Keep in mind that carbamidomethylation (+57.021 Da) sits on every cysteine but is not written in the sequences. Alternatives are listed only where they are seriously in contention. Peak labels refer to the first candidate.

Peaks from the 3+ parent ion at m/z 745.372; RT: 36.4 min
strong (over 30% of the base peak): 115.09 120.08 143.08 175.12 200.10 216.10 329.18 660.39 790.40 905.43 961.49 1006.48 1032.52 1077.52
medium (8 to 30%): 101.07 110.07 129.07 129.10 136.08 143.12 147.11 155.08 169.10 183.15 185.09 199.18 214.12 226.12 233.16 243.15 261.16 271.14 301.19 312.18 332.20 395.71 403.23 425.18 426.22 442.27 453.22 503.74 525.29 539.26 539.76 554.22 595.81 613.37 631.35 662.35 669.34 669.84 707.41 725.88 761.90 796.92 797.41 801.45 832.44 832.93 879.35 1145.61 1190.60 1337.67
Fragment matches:
* 175.12 = y1
* 312.18 = y2
* 426.22 = y3
* 525.29 = y4
* 662.35 = y5
* 790.40 = y7
* 395.71 = y7++
* 905.43 = y8
* 453.22 = y8++
* 1006.48 = y9
* 503.74 = y9++
* 1077.52 = y10
* 539.26 = y10++
* 1190.60 = y11
* 595.81 = y11++
* 1337.67 = y12
* 669.34 = y12++
* 725.88 = y13++
* 796.92 = y15++
* 832.44 = y16++
* 143.08 = b2
* 200.10 = b3
* 271.14 = b4
* 425.18 = b6-NH3
* 554.22 = b7-NH3
* 115.09 = a2
* 243.15 = a4
* 101.07 = int. AG-CO
* 129.07 = int. AG
* 214.12 = int. VN
* 233.16 = int. LF-CO
* 261.16 = int. LF
* 332.20 = int. ALF
* 403.23 = int. AALF
* 110.07 = imm H
* 120.08 = imm F
* 539.76 = y10++ M+1
* 797.41 = y15++ M+1
* 832.93 = y16++ M+1
Best hit: AAGAGNEAAALFLATN[+0.9840]GAHVNHR
Reliability: confident
Monoisotopic mass: 2233.0988 Da
Protein's organism: Homo sapiens

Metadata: The sample derives from Homo sapiens. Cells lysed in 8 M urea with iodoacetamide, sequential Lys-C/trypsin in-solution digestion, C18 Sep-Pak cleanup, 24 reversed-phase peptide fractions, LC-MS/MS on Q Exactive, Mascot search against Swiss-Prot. Experimental condition: run type: fraction series; strain: HCCLM3; material: cells; health: hepatocellular carcinoma; method: Q Exactive, data-dependent LC-MS/MS. Frag. method: HCD.